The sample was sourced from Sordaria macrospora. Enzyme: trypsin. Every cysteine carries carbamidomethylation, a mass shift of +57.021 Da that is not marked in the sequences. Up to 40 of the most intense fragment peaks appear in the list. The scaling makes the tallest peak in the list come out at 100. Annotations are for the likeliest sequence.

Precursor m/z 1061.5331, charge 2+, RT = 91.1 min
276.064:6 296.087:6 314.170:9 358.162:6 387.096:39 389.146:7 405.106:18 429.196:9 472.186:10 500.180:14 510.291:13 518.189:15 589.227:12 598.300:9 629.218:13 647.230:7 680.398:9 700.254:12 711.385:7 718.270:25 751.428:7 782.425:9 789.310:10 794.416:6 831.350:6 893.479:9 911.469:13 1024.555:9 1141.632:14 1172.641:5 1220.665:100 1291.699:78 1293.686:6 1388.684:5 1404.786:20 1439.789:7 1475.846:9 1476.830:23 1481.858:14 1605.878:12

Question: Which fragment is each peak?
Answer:
int. CD: 276.064
int. LEA: 314.170
int. DLE: 358.162
b3-H2O: 387.096
int. CDL: 389.146
b3: 405.106
int. DLEA: 429.196
b4-H2O: 500.180
y4: 510.291
b4: 518.189
int. PVLCAG: 598.300
b5-H2O: 629.218
b5: 647.230
y6: 680.398
b6-H2O: 700.254
b6: 718.270
y7: 751.428
y15-NH3++: 794.416
b7: 831.350
y8: 911.469
y9: 1024.555
y11: 1220.665
y12: 1291.699
y13: 1404.786
y14: 1475.846

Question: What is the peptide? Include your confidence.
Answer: ECDLEAIAPVLCAGITVYK (99%)

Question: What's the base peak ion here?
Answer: Peak m/z 1220.665 -> y11: the last 11 residues (PVLCAGITVYK), charge 1+.

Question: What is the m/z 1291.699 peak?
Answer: Assignment for m/z 1291.699: y12, i.e. the last 12 residues (APVLCAGITVYK), charge 1+.

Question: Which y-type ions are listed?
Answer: y4, y6, y7, y8, y9, y11, y12, y13 and y14.

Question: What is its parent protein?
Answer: alcohol dehydrogenase (SMACR_02442, A0A8S8ZTK0), residues 146 to 164.